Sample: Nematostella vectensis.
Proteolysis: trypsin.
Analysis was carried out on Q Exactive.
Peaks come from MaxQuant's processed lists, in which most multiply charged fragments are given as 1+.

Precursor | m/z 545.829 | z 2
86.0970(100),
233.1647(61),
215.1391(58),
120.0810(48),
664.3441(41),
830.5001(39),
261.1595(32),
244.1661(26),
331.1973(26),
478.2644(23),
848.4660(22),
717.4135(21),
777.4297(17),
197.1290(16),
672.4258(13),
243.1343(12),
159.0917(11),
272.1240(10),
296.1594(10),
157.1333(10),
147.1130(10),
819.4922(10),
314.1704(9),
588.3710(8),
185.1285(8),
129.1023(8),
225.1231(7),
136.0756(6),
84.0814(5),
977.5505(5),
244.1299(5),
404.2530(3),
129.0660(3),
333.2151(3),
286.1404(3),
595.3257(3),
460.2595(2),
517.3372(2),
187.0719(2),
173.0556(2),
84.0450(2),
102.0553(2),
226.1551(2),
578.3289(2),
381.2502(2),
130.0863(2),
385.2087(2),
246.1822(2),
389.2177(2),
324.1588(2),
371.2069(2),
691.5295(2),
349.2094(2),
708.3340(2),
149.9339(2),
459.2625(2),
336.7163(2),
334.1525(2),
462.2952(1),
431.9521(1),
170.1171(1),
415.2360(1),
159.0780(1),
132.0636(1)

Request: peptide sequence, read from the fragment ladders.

Charge 2+ and m/z 545.829 put the neutral mass of the precursor at 1089.643 Da.

Start at 19.018 (water plus a proton) and follow the y series from the C-terminus:
y1 147.1130: +128.0952 = K
y2 246.1822: +99.0692 = V
y3 333.2151: +87.0329 = S
y4 404.2530: +71.0379 = A
y5 517.3372: +113.0842 = L/I
y6 588.3710: +71.0338 = A
y7 717.4135: +129.0425 = E
y8 830.5001: +113.0866 = L/I
Interval from the last y ion to the full peptide (MH+): 260.15 = a gap that may be F + L/I (this step gives no order)

From these steps alone: [260.15]LEALASVK. Mass does not tell L from I, so L stands for either.

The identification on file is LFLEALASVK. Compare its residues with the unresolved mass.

Gap 260.15 -> LF (260.152)
Total: 1089.643 Da calculated, 1089.643 Da from the precursor.

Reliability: 99%
What each peak is:
ion	m/z
imm. E-18	84.0450
imm. K-17	84.0814
imm. L/I	86.0970
imm. E	102.0553
imm. F	120.0810
y1-18	129.1023
y1-17	130.0863
y1	147.1130
AL-28 internal	157.1333
AS internal	159.0780
AL internal	185.1285
LE-28 internal	215.1391
LE-18 internal	225.1231
a2	233.1647
LE internal	243.1343
y2	246.1822
b2	261.1595
LEA-18 internal	296.1594
LEA internal	314.1704
y3	333.2151
EALA internal	385.2087
y4	404.2530
y5	517.3372
y6	588.3710
y7	717.4135
y8	830.5001